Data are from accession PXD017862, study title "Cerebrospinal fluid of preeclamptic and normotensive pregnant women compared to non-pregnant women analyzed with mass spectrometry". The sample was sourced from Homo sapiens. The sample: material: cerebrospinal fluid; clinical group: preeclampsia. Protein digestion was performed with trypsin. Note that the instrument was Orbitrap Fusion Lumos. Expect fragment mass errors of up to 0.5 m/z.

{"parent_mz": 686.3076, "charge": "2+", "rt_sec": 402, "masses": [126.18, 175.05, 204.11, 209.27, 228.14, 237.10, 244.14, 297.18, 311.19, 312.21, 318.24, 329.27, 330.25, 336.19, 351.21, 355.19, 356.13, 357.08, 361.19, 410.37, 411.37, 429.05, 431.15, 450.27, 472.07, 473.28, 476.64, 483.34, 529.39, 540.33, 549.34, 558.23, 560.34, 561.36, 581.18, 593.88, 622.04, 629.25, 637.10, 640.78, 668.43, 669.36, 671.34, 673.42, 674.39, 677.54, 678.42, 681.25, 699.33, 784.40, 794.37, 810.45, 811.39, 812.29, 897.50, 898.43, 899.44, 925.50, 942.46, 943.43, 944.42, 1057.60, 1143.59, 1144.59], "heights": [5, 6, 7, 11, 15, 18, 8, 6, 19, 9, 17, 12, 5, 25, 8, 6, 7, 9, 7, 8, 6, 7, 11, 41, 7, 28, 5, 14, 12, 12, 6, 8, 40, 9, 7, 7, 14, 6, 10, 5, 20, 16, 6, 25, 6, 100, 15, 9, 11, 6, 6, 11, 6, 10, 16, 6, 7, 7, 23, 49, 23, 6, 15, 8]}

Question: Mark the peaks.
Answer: 677.54 = precursor-H2O^2 | 450.27 = b(9)^2 | 560.34 = y(5) | 473.28 = y(4) | 673.42 = y(6) | 897.50 = y(8) | 622.04 = y(12)^2 | 529.39 = y(9)^2 | 699.33 = b(7) | 810.45 = y(7) | 812.29 = b(8) | 561.36 = y(5) isotope | 681.25 = b(7)-H2O | 899.44 = b(9) | 175.05 = y(1) | 674.39 = y(6) isotope | 297.18 = b(4)-H2O | 1057.60 = y(9) | 784.40 = a(8) | 811.39 = y(7) isotope | 898.43 = y(8) isotope | 794.37 = b(8)-H2O | 671.34 = a(7)

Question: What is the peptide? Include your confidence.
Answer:
- EGGAC(cam)SHLSPNSR	very strong, 99%

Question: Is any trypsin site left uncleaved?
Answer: None were missed.

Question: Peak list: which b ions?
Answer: b7, b8 and b9.